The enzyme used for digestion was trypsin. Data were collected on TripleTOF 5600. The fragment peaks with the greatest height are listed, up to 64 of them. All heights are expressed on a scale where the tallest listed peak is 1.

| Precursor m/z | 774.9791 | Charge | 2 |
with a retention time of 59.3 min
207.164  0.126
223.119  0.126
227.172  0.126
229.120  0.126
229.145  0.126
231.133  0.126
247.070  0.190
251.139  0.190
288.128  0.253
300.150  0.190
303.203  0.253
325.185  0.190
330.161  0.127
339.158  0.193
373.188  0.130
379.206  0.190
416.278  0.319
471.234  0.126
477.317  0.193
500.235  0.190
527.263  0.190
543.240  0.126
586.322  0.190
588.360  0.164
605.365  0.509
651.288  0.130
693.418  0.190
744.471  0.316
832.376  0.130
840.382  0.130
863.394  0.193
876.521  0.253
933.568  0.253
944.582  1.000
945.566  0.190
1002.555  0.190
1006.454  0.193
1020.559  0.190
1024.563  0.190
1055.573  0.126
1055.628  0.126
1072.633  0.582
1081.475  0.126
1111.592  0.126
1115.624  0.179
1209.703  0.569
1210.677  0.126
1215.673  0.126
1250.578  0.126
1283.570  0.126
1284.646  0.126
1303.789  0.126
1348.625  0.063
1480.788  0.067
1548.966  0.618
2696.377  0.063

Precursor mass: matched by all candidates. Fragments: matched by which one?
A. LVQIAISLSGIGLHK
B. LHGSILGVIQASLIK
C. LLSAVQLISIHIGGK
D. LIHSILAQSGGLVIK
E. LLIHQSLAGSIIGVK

Best fit: E

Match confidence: almost certain, 99%
Fragment ions: 303.203 is y3+, 744.471 is y8+, 944.582 is y10+, 1072.633 is y11+, 1209.703 is y12+, 227.172 is b2+, 477.317 is b4+, 605.365 is b5+, 876.521 is b8+, 933.568 is b9+, 1303.789 is b13+, 1055.628 is y11-NH3+, 588.360 is b5-NH3+, 1002.555 is b10-H2O+, 693.418 is b14-NH3++